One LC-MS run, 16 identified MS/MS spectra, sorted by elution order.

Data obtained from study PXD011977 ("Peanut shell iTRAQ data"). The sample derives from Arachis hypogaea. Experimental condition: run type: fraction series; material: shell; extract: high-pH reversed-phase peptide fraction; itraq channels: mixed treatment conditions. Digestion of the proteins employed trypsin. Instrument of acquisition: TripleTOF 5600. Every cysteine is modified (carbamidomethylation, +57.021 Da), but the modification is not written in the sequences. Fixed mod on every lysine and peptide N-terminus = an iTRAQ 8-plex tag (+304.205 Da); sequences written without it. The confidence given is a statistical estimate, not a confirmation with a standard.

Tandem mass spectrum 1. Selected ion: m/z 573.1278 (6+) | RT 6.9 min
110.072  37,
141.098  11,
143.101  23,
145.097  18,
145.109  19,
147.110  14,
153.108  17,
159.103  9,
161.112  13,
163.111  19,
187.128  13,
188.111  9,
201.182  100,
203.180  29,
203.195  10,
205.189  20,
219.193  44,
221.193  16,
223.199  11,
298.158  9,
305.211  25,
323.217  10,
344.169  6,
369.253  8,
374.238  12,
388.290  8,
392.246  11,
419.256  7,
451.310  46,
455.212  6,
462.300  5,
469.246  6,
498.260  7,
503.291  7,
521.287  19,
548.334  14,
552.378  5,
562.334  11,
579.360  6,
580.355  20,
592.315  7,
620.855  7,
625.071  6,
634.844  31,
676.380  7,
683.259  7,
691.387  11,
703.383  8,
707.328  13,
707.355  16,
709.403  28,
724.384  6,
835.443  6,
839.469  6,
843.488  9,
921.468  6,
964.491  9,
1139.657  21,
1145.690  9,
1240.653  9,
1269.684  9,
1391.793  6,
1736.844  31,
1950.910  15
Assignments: 451.310 y1 | 580.355 y2 | 709.403 y3 | 469.246 y5++ | 392.246 b1 | 521.287 b2 | 592.315 b3 | 707.355 b4 | 1139.657 b5 | 634.844 b6++ | 703.383 b7++ | 498.260 b8+++ | 1736.844 b10 | 1950.910 b12 | 562.334 y2-H2O | 691.387 y3-H2O | 503.291 b2-H2O | 1240.653 b14-NH3++ | 676.380 int(KNE) | 110.072 imm H | 305.211 intact tag
Best match: SEADKEHSEDVDKNEVEEK (99%)
Formula: C117[13C]28H237N37[15N]4O53
Theoretical neutral mass: 3432.7931 Da
Precursor error: -20.3 ppm
Species: Arachis hypogaea

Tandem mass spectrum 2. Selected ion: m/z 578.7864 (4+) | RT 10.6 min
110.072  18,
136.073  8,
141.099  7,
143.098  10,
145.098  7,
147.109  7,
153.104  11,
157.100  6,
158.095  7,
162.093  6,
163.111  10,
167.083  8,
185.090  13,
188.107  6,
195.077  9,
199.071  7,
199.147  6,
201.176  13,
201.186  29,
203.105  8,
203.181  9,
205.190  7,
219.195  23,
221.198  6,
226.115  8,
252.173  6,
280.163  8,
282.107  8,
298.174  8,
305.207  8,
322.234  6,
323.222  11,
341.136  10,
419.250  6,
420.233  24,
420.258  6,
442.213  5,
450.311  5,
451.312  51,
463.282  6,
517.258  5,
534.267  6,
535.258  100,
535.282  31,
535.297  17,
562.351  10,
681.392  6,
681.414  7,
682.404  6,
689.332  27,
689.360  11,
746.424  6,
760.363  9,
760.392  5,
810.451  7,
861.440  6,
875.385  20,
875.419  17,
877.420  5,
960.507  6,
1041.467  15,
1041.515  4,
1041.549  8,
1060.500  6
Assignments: 451.312 y1 | 681.414 y3 | 810.451 y4 | 1041.549 y7 | 420.233 b1 | 535.258 b2 | 689.332 b4 | 760.392 b5 | 875.419 b6 | 562.351 y2-H2O | 517.258 b2-H2O | 1041.467 b8-H2O | 226.115 int(PGA) | 280.163 int(PSI-H2O) | 298.174 int(PSI) | 305.207 intact tag
Best match: DDPGADPSIVSGSETEK (99%)
Formula: C83[13C]14H158N24[15N]2O38
Theoretical neutral mass: 2311.1641 Da
Precursor error: -20.6 ppm

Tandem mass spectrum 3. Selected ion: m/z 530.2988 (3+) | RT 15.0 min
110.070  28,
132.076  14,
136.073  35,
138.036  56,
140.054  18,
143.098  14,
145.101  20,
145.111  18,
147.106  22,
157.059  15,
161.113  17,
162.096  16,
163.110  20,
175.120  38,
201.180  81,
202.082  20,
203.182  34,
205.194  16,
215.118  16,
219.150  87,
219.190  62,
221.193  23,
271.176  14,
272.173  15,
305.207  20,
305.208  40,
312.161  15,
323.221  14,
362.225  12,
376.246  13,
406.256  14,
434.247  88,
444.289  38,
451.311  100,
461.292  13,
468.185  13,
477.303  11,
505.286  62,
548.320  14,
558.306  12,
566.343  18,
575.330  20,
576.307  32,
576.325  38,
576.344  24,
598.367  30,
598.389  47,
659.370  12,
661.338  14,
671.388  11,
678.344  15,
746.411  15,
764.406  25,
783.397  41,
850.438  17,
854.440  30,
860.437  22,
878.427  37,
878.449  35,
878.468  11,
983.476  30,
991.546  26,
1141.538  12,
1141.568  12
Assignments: 451.311 y1 | 598.389 y2 | 434.247 b1 | 505.286 b2 | 576.325 b3 | 764.406 b5 | 878.449 b6 | 991.546 b7 | 558.306 b3-H2O | 659.370 b4-H2O | 746.411 b5-H2O | 860.437 b6-H2O | 406.256 a1 | 477.303 a2 | 548.320 a3 | 305.208 intact tag
Best match: EAATSNIFK (99%)
Formula: C57[13C]14H117N17[15N]2O21
Theoretical neutral mass: 1587.9082 Da
Precursor error: -21.1 ppm

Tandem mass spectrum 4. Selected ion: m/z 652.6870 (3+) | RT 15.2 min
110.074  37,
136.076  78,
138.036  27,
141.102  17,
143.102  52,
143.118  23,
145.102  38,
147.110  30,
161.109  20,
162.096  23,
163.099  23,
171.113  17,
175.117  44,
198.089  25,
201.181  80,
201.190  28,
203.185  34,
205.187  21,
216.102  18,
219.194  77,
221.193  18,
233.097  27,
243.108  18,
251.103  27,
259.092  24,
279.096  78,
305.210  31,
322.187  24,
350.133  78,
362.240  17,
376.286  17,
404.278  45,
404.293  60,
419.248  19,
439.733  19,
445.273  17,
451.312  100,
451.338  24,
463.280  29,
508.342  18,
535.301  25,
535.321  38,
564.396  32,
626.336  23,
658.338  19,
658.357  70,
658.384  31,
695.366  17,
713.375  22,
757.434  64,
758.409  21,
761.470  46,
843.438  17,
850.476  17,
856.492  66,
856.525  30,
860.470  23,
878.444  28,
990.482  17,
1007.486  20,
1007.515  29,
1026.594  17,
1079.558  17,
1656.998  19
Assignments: 451.312 y1 | 564.396 y2 | 404.278 b1 | 535.321 b2 | 878.444 b5 | 1007.515 b6 | 761.470 y4-H2O | 860.470 b5-H2O | 990.482 b6-NH3 | 376.286 a1 | 850.476 a5 | 305.210 intact tag
Best match: VMTNQEAVNTIK (99%)
Formula: C70[13C]14H146N22[15N]2O26S
Theoretical neutral mass: 1955.0971 Da
Precursor error: -29.6 ppm

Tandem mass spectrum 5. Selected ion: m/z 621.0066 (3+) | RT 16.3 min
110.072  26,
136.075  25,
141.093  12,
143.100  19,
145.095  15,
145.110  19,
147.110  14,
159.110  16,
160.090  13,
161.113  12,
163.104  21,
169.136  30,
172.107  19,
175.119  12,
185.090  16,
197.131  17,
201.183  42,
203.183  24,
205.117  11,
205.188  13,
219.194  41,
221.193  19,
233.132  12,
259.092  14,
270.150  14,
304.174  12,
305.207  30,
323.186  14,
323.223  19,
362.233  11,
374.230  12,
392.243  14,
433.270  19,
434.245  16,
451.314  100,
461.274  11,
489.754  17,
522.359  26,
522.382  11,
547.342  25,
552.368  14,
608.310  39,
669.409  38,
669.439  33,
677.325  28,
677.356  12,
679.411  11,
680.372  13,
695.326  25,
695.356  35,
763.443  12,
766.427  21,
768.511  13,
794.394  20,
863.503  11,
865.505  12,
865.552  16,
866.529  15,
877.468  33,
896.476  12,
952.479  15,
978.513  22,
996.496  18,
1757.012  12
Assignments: 451.314 y1 | 522.359 y2 | 669.409 y3 | 768.511 y4 | 865.552 y5 | 433.270 y5++ | 392.243 b1 | 608.310 b3 | 695.356 b4 | 794.394 b5 | 996.496 b7 | 461.274 b2-H2O | 677.356 b4-H2O | 877.468 b6-H2O | 978.513 b7-H2O | 766.427 a5 | 305.207 intact tag
Best match: SSESVTTPVFAK (99%)
Formula: C69[13C]14H137N19[15N]2O26
Theoretical neutral mass: 1860.0454 Da
Precursor error: -25.5 ppm
Species: Arachis hypogaea

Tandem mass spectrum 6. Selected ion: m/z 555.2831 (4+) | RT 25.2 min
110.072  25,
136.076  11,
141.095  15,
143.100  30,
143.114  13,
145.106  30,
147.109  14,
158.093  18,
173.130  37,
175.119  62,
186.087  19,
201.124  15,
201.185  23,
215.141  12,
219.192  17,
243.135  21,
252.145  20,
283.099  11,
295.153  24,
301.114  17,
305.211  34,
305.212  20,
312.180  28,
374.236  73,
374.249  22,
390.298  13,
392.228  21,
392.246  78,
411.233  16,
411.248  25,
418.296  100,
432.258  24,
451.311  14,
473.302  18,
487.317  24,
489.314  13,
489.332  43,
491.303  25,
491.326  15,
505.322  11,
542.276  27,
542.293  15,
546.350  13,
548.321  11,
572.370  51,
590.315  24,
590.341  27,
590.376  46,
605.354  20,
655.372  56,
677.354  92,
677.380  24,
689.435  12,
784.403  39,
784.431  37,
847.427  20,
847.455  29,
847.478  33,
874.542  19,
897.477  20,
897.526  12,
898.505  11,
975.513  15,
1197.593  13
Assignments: 175.119 y1 | 312.180 y2 | 411.248 y3 | 542.293 y4 | 655.372 y5 | 784.403 y6 | 897.477 y7 | 1197.593 y10 | 392.246 b1 | 491.303 b2 | 548.321 b3 | 605.354 b4 | 158.093 y1-NH3 | 295.153 y2-NH3 | 590.315 y10-H2O++ | 473.302 b2-H2O | 301.114 int(DGQ) | 110.072 imm H | 305.212 intact tag
Best match: SVGGSSLEDGQIELMVHR (99%)
Formula: C86[13C]7H156N27[15N]O32S
Theoretical neutral mass: 2217.1366 Da
Precursor error: -15.0 ppm

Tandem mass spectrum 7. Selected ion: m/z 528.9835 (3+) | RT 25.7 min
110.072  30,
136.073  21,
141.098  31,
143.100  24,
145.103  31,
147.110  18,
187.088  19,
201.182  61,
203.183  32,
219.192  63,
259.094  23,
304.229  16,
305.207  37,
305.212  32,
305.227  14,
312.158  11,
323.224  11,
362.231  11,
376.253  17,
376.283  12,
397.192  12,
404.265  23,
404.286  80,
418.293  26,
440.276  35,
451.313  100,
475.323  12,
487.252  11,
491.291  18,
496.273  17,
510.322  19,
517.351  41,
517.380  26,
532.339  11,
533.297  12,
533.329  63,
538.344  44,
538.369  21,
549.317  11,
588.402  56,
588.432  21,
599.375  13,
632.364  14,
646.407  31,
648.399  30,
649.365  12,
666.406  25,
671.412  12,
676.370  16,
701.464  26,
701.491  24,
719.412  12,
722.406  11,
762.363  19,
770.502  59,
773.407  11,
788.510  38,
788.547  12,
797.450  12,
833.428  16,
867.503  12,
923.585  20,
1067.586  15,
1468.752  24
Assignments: 451.313 y1 | 538.344 y2 | 666.406 y3 | 797.450 y4 | 404.286 b1 | 517.351 b2 | 588.402 b3 | 701.491 b4 | 788.510 b5 | 648.399 y3-H2O | 649.365 y3-NH3 | 770.502 b5-H2O | 376.283 a1 | 305.212 intact tag
Best match: VLALSMQSK (99%)
Formula: C56[13C]14H125N17[15N]2O19S
Theoretical neutral mass: 1583.9530 Da
Precursor error: -15.3 ppm
Species: Arachis hypogaea

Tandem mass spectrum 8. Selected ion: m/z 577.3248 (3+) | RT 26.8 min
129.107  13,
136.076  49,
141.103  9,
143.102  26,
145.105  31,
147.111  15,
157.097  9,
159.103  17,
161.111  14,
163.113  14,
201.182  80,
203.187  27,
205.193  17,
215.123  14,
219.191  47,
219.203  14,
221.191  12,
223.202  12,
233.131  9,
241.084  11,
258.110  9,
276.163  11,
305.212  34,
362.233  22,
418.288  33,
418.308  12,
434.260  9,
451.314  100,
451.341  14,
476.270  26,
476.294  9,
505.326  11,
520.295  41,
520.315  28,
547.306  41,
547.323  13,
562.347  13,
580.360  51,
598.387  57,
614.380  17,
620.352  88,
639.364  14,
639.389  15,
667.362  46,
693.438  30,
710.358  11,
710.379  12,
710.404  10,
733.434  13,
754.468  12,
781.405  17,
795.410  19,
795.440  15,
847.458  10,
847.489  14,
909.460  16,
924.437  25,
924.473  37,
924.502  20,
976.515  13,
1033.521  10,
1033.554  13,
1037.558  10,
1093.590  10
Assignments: 451.314 y1 | 598.387 y2 | 754.468 y4 | 418.288 b1 | 505.326 b2 | 620.352 b3 | 733.434 b4 | 847.489 b5 | 976.515 b6 | 1033.554 b7 | 1093.590 y7-NH3 | 547.306 y7-NH3++ | 305.212 intact tag
Best match: ISDINEGVFK (99%)
Formula: C64[13C]14H128N18[15N]2O23
Theoretical neutral mass: 1728.9872 Da
Precursor error: -20.0 ppm

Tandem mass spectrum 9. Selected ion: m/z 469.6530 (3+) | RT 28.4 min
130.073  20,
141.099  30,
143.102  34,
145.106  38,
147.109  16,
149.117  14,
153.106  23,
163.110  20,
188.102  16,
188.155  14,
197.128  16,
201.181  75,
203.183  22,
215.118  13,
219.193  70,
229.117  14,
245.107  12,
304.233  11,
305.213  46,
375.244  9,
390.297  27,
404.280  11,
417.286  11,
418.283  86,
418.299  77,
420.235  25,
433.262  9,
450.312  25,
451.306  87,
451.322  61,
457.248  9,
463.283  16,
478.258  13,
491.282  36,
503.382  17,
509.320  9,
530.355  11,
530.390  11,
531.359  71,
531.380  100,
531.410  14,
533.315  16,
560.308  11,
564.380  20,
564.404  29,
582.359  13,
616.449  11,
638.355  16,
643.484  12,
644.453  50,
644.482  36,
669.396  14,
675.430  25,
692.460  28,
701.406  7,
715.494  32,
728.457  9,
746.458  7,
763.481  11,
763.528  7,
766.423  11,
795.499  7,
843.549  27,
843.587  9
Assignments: 451.322 y1 | 564.404 y2 | 692.460 y3 | 763.481 y4 | 418.299 b1 | 531.380 b2 | 644.453 b3 | 715.494 b4 | 843.549 b5 | 675.430 y3-NH3 | 746.458 y4-NH3 | 390.297 a1 | 503.382 a2 | 616.449 a3 | 305.213 intact tag
Best match: LLIAQIK (99%)
Formula: C52[13C]14H119N15[15N]2O15
Theoretical neutral mass: 1405.9482 Da
Precursor error: -7.8 ppm

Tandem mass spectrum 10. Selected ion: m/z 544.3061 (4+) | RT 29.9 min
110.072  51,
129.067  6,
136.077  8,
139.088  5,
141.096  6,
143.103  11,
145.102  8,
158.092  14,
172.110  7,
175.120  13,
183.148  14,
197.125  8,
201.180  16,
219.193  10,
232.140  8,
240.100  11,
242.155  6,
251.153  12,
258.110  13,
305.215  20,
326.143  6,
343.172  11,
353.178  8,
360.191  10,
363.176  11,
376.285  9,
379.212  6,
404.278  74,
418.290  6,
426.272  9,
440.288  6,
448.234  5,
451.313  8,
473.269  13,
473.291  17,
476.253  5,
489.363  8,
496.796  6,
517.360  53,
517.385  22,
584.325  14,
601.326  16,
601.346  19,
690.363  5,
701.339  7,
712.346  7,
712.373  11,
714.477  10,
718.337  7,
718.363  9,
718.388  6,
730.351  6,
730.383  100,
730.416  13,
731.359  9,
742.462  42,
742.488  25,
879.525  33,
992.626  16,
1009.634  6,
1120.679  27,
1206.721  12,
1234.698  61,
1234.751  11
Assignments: 175.120 y1 | 232.140 y2 | 360.191 y3 | 473.291 y4 | 601.346 y5 | 730.383 y6 | 404.278 b1 | 517.360 b2 | 742.488 b4 | 879.525 b5 | 440.288 b5++ | 992.626 b6 | 496.796 b6++ | 1120.679 b7 | 1234.698 b8 | 158.092 y1-NH3 | 343.172 y3-NH3 | 584.325 y5-NH3 | 712.373 y6-H2O | 376.285 a1 | 489.363 a2 | 714.477 a4 | 1206.721 a8 | 240.100 int(EQ-H2O) | 251.153 int(HL) | 258.110 int(EQ) | 363.176 int(PQH) | 379.212 int(QHL) | 718.363 int(PQHLQN) | 110.072 imm H | 305.215 intact tag
Best match: VLPQHLQNPIEQLQGR (99%)
Formula: C89[13C]7H160N29[15N]O27
Theoretical neutral mass: 2173.2274 Da
Precursor error: -14.8 ppm

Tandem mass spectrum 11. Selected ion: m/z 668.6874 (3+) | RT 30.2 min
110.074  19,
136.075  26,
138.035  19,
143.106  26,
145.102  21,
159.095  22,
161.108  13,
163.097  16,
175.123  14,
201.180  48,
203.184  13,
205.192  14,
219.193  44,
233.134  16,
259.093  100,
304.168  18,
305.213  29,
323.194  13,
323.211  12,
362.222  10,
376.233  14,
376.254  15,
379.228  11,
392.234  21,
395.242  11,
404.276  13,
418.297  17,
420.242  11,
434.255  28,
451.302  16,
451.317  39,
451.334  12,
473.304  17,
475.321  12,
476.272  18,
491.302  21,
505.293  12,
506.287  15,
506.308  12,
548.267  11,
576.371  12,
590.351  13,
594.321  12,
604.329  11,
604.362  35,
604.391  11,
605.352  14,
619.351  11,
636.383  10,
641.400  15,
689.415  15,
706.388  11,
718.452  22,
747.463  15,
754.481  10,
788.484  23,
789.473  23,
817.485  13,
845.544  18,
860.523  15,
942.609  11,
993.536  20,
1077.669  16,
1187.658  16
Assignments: 175.123 y1 | 706.388 y6 | 993.536 y9 | 1187.658 y11 | 594.321 y11++ | 392.234 b1 | 491.302 b2 | 689.415 b4 | 817.485 b5 | 505.293 y4-NH3 | 473.304 b2-H2O | 789.473 a5 | 305.213 intact tag
Best match: SVPTQPPSLSPSFLSR (90%)
Formula: C83[13C]7H146N23[15N]O27
Theoretical neutral mass: 2003.0994 Da
Precursor error: -29.4 ppm
Species: Arachis hypogaea

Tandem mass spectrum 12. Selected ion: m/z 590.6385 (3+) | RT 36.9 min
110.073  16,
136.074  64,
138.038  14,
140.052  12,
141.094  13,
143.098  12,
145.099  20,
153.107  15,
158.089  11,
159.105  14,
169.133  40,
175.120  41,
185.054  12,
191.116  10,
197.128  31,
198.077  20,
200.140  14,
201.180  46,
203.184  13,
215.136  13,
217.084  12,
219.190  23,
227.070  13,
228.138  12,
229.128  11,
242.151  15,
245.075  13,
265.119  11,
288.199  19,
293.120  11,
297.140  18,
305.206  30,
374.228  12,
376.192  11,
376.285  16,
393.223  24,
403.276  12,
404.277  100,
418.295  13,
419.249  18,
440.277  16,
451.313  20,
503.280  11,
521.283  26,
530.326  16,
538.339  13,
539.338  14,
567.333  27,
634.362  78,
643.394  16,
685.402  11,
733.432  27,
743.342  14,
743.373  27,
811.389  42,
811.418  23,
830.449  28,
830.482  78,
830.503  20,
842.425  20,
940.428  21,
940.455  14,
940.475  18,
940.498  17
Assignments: 175.120 y1 | 393.223 y3 | 521.283 y4 | 634.362 y5 | 733.432 y6 | 830.482 y7 | 404.277 b1 | 567.333 b2 | 811.418 b4 | 940.455 b5 | 158.089 y1-NH3 | 376.192 y3-NH3 | 376.285 a1 | 539.338 a2 | 136.074 imm Y | 305.206 intact tag
Best match: VYEDEPVLQAFR (99%)
Formula: C74[13C]7H124N19[15N]O24
Theoretical neutral mass: 1768.9303 Da
Precursor error: -20.6 ppm

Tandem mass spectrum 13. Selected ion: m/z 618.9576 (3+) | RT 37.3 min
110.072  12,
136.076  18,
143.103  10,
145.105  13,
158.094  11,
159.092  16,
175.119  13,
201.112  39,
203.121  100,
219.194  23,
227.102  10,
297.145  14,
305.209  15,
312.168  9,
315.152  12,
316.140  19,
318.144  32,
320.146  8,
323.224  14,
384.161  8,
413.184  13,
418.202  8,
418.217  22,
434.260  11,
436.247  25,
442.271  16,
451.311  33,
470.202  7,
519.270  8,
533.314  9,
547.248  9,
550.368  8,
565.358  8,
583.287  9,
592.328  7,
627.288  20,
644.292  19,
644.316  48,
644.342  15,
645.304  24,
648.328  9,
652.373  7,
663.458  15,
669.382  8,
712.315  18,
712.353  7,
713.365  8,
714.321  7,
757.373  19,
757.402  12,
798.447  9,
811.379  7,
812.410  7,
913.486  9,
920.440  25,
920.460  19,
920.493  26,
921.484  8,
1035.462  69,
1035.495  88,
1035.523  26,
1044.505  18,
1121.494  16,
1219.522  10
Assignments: 175.119 y1 | 442.271 y4 | 669.382 y6 | 798.447 y7 | 913.486 y8 | 1044.505 y9 | 436.247 b1 | 583.287 b2 | 712.315 b3 | 811.379 b4 | 158.094 y1-NH3 | 652.373 y6-NH3 | 648.328 b3-CH4SO | 305.209 intact tag
Best match: MM[Oxidation]EVMDENLGLPR (85%)
Formula: C70[13C]7H131N20[15N]O25S3
Theoretical neutral mass: 1853.8992 Da
Precursor error: -26.0 ppm
Species: Arachis hypogaea

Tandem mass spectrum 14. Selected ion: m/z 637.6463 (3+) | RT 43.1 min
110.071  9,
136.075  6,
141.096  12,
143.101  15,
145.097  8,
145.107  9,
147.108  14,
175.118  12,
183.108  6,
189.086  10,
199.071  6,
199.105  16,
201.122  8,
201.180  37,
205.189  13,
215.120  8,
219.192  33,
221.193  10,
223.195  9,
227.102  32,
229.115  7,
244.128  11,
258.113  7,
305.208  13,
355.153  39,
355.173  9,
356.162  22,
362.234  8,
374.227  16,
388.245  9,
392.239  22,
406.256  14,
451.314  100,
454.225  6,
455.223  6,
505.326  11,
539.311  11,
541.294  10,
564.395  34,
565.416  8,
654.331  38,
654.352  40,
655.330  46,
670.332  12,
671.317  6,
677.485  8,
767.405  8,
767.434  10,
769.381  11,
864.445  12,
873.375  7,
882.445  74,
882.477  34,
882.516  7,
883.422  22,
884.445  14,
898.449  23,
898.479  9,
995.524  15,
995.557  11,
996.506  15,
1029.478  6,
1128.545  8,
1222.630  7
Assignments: 175.118 y1 | 541.294 y4 | 670.332 y5 | 769.381 y6 | 882.477 y7 | 1128.545 y9 | 406.256 b1 | 505.326 b2 | 898.479 b5 | 1029.478 b6 | 864.445 y7-H2O | 995.524 y8-H2O | 996.506 y8-NH3 | 110.071 imm H | 305.208 intact tag
Best match: TVFMDMLVEQTHR (99%)
Formula: C76[13C]7H135N22[15N]O24S2
Theoretical neutral mass: 1909.9697 Da
Precursor error: -27.5 ppm

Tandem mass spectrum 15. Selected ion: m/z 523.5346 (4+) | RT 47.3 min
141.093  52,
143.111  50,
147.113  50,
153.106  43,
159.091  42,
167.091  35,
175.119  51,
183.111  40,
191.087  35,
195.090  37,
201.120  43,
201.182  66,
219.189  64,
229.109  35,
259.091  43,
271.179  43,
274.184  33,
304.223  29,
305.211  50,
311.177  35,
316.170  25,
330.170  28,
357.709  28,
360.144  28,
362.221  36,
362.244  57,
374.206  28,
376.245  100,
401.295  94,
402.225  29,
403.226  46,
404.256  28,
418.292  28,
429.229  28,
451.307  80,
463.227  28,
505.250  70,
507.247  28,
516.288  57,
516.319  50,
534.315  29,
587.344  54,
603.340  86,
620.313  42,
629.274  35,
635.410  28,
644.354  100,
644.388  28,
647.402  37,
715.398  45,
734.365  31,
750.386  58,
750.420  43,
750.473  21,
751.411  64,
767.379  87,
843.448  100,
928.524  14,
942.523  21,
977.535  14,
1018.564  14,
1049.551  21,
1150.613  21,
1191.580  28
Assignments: 175.119 y1 | 401.295 y3 | 603.340 y5 | 750.420 y6 | 977.535 y9 | 362.244 b1 | 516.319 b3 | 587.344 b4 | 644.354 b5 | 715.398 b6 | 843.448 b7 | 942.523 b8 | 271.179 y2-NH3 | 516.288 y10-NH3++ | 429.229 int(SDIL) | 305.211 intact tag
Best match: GPGAGAQVTAGGIFSDILR (99%)
Formula: C85[13C]7H151N26[15N]O28
Theoretical neutral mass: 2090.1427 Da
Precursor error: -16.0 ppm

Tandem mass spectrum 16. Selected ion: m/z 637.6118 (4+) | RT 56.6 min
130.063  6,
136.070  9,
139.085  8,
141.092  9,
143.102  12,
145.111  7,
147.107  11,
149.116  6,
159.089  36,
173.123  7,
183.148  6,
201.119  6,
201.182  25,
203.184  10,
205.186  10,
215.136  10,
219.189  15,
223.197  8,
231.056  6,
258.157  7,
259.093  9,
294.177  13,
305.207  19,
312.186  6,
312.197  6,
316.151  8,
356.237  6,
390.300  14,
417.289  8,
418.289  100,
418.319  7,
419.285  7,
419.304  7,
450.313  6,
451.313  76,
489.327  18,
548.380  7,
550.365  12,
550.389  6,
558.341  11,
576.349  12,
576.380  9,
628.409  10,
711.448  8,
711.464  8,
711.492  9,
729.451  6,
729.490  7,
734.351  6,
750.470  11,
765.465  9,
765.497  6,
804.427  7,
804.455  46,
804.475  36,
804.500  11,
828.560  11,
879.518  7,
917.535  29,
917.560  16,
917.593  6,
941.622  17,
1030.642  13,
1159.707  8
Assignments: 451.313 y1 | 550.389 y2 | 765.465 y4 | 489.327 y6++ | 418.289 b1 | 628.409 b3 | 729.490 b4 | 828.560 b5 | 941.622 b6 | 711.464 b4-H2O | 390.300 a1 | 294.177 int(PIT-H2O) | 312.186 int(PIT) | 159.089 imm W | 305.207 intact tag | 419.285 b1 isotope
Best match: IPITVLWVDDNIVSQVK (99%)
Formula: C104[13C]14H195N27[15N]2O32
Theoretical neutral mass: 2546.4933 Da
Precursor error: -29.5 ppm
Likely also present: LASIDLIELWK (3+, m/z 637.04): 750.470 y3 | 804.475 b5 | 879.518 y4 | 917.560 b6 | 1030.642 b7